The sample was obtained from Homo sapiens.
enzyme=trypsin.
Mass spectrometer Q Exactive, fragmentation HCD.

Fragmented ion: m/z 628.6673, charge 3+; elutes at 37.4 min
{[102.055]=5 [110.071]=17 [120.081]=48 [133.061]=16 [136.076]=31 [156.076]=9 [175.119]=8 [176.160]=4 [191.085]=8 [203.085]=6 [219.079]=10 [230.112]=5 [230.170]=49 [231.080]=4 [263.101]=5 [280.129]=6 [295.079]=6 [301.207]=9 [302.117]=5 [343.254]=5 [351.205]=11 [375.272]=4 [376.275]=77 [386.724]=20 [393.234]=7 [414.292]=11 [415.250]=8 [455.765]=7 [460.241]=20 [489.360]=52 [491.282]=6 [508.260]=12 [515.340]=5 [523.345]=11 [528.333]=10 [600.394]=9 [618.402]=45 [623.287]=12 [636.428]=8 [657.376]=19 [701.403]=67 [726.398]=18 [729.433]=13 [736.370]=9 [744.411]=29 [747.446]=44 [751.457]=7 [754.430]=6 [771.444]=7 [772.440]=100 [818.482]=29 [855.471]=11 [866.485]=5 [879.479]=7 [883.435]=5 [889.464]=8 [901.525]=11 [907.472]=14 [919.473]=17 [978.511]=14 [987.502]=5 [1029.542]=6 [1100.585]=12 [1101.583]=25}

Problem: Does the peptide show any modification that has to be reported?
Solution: Affirmative: a TMT 6/10/11-plex tag on the N-terminus, oxidation on M7, oxidation on M8 and a TMT 6/10/11-plex tag on K13.

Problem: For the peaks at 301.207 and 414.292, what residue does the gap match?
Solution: Taking the difference yields 113.085, in agreement with leucine or isoleucine (L/I), residue mass 113.084.

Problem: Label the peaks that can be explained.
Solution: 376.275 y1 | 489.360 y2 | 618.402 y3 | 747.446 y4 | 818.482 y5 | 301.207 b1 | 414.292 b2 | 515.340 b3 | 701.403 b5 | 772.440 b6 | 919.473 b7 | 600.394 y3-H2O | 729.433 y4-H2O | 754.430 b6-H2O | 855.471 b7-CH4SO | 191.085 internal-AM(ox)-CO | 219.079 internal-AM(ox) | 295.079 internal-M(ox)M(ox) | 102.055 E immonium | 230.170 tag ion

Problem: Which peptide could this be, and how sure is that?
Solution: (tmt)-AITDAAM(ox)M(ox)AEELK(tmt)
Assignment confidence: 0.99
Runners-up: -

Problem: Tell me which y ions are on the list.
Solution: y1, y2, y3, y4 and y5.

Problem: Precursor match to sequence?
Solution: Expected m/z 628.6668; deviation +0.8 ppm.